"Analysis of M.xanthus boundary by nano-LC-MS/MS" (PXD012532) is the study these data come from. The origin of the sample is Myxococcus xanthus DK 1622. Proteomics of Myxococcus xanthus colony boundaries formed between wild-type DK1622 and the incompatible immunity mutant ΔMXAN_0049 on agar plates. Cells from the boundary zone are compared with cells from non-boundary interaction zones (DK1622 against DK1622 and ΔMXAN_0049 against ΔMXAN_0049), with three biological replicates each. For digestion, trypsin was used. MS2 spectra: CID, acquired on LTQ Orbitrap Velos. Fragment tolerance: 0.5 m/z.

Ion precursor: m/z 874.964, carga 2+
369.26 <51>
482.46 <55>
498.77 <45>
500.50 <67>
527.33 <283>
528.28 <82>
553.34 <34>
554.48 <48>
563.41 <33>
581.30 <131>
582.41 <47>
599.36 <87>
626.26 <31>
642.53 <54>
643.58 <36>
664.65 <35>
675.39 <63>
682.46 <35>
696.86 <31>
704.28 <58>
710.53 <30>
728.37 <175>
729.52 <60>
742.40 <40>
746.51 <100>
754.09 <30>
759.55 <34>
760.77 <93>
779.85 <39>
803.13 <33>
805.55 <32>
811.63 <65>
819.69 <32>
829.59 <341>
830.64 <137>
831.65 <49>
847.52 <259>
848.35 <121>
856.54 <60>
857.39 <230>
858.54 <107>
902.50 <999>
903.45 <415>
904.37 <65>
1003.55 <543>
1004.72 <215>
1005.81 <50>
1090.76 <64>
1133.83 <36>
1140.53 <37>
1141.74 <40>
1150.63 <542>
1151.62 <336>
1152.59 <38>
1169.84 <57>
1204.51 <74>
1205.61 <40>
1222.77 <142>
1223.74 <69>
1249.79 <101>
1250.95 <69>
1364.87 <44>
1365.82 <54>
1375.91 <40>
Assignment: LGTLDVFTPYDPAALR, secure, 99%
Calculated mass: 1747.9145 Da; Organism: Myxococcus xanthus; Measured neutral mass: 1747.913 Da; Order not fixed by the main ion series: L1-L4, P12-R16
Peak labels: {"482.46": "b5-H2O", "527.33": "y5", "528.28": "y5 M+1", "581.30": "b6-H2O", "599.36": "b6", "642.53": "y6", "728.37": "b7-H2O", "729.52": "b7-H2O M+1", "746.51": "b7", "805.55": "y7", "829.59": "b8-H2O", "830.64": "b8-H2O M+1", "847.52": "b8", "848.35": "b8 M+1", "902.50": "y8", "903.45": "y8 M+1", "1003.55": "y9", "1004.72": "y9 M+1", "1150.63": "y10", "1151.62": "y10 M+1", "1222.77": "b11", "1223.74": "b11 M+1", "1249.79": "y11", "1250.95": "y11 M+1", "1364.87": "y12"}